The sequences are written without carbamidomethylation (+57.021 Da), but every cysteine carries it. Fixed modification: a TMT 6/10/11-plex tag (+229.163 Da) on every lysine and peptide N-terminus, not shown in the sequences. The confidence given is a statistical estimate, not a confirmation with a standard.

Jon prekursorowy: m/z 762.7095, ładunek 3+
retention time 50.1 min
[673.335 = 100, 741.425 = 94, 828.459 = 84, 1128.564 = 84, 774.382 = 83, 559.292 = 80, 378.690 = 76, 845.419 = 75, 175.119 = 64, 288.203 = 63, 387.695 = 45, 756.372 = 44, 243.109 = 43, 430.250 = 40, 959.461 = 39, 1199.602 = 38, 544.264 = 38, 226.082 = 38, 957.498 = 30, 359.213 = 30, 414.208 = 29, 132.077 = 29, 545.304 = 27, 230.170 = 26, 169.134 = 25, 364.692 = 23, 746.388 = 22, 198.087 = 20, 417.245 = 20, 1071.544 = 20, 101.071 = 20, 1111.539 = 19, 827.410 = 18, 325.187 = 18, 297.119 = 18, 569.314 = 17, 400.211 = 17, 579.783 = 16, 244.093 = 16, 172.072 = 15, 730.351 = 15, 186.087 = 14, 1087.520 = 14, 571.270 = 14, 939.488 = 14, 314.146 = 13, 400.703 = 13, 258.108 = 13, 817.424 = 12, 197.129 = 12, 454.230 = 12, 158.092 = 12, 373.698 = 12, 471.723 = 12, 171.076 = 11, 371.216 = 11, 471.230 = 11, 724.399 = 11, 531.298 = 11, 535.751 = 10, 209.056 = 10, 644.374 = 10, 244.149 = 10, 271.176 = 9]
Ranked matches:
* EAENTANQAGNESPVQELR: near certain
Mods: only the fixed ones
Elemental formula: C90[13C]4H153N28[15N]O37
Calculated monoisotopic mass: 2285.1087 Da
Matched intensity: 76%
Cleavages seen: 18 of 18
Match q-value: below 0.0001
Protein: WD repeat-containing protein 44 (Wdr44, Q6NVE8)
Residues: 38-56
Taxon: Mus musculus
Annotated peaks: immonium Q = 101.071; y1-NH3 = 158.092; internal-PV-CO = 169.134; internal-GN = 172.072; y1 = 175.119; internal-AN = 186.087; internal-PV = 197.129; internal-EN-H2O = 226.082; whole tag = 230.170; internal-NQ = 243.109; internal-EN = 244.093; internal-QE = 258.108; y2-NH3 = 271.176; y2 = 288.203; internal-ANQ = 314.146; internal-PVQ = 325.187; b1 = 359.213; y6^2 = 371.216; y3 = 417.245; b2 = 430.250; internal-PVQE = 454.230; a3 = 531.298; y4 = 545.304; b3 = 559.292; y5 = 644.374; b4 = 673.335; y6-NH3 = 724.399; y6 = 741.425; a5 = 746.388; b5-H2O = 756.372; b5 = 774.382; a6 = 817.424; b6-H2O = 827.410; y7 = 828.459; b6 = 845.419; y8-H2O = 939.488; y8 = 957.498; b7 = 959.461; y9 = 1071.544; b8 = 1087.520; y10-NH3 = 1111.539; y10 = 1128.564; y11 = 1199.602

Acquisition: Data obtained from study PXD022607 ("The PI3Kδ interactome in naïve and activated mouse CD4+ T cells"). Sample from Mus musculus. Protease: trypsin. Mass spectrometer: Q Exactive Plus. Fragmentation method: HCD.